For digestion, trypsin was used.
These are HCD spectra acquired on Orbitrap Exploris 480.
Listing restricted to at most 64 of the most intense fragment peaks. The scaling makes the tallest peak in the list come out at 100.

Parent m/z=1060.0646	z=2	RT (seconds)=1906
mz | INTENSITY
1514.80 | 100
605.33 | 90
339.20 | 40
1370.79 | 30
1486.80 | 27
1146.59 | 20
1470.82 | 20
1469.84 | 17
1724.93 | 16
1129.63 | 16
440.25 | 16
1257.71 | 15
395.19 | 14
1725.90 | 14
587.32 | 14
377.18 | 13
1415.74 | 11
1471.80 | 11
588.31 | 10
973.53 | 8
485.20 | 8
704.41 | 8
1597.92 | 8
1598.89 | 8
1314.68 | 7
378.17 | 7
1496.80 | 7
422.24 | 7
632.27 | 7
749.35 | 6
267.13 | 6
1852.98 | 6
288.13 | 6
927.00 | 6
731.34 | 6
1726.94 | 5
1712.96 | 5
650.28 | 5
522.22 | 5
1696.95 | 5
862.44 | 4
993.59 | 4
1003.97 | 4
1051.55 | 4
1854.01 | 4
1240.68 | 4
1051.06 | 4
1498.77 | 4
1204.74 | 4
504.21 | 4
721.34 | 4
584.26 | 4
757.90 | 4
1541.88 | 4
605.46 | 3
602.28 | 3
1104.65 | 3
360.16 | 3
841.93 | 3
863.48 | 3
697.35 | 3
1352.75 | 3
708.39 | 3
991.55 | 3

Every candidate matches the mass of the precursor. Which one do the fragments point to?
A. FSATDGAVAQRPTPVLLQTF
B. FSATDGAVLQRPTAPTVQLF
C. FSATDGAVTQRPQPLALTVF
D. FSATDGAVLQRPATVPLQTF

D

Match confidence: very strong
Labelled peaks: 267.13 -> y2; 395.19 -> y3; 605.33 -> y5; 704.41 -> y6; 973.53 -> y9; 1129.63 -> y10; 1257.71 -> y11; 1370.79 -> y12; 1469.84 -> y13; 1597.92 -> y15; 1712.96 -> y16; 522.22 -> b5; 650.28 -> b7; 749.35 -> b8; 862.44 -> b9; 1146.59 -> b11; 1314.68 -> b13; 1415.74 -> b14; 1514.80 -> b15; 757.90 -> b15++; 1724.93 -> b17; 1852.98 -> b18; 927.00 -> b18++; 377.18 -> y3-H2O; 378.17 -> y3-NH3; 587.32 -> y5-H2O; 588.31 -> y5-NH3; 1240.68 -> y11-NH3; 1352.75 -> y12-H2O; 288.13 -> b3-H2O; 504.21 -> b5-H2O; 632.27 -> b7-H2O; 731.34 -> b8-H2O; 1496.80 -> b15-H2O; 1486.80 -> a15; 1696.95 -> a17; 1051.06 -> prec-H2O++; 1051.55 -> prec-NH3++; 339.20 -> int. PLQ; 440.25 -> int. PLQT